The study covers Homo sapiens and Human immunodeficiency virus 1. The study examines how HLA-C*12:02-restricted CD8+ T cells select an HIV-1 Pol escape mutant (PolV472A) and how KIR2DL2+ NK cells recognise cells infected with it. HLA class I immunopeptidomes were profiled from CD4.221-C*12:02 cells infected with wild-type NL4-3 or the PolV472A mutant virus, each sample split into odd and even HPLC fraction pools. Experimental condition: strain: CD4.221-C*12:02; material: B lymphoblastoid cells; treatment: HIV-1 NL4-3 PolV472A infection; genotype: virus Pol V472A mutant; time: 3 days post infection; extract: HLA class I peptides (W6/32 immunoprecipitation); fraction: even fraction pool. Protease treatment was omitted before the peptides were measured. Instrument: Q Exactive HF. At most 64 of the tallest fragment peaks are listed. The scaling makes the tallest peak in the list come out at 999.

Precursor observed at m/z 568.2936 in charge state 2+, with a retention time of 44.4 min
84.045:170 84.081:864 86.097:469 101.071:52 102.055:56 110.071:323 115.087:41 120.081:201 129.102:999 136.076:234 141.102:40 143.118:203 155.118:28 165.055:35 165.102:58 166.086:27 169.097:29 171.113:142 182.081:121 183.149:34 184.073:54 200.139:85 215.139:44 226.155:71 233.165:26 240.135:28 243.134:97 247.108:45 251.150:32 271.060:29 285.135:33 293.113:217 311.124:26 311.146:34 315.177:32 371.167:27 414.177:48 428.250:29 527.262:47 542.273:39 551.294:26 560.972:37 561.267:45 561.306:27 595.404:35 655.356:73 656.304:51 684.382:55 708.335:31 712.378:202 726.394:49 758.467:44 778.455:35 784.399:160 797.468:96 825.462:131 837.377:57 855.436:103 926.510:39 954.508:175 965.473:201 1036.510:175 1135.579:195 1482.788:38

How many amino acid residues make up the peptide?
Its length is 9 residues.

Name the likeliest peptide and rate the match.
VAKEFHLEY
ID confidence: very strong, 99%

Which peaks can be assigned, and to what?
84.05: imm. E-H2O, 84.08: imm. K-NH3, 86.10: imm. L/I, 102.06: imm. E, 110.07: imm. H, 120.08: imm. F, 136.08: imm. Y, 143.12: a2, 171.11: b2, 182.08: y1, 200.14: int(AK), 215.14: int(LE-CO), 243.13: int(LE), 251.15: int(HL), 285.14: int(FH), 293.11: y2-H2O, 311.12: y2, 414.18: int(EFH), 428.25: b4, 527.26: int(EFHL), 542.27: int(KEFH), 561.27: y4, 684.38: a6, 708.34: y5, 712.38: b6, 797.47: a7, 825.46: b7, 837.38: y6, 926.51: a8, 954.51: b8, 965.47: y7, 1036.51: y8, 1135.58: p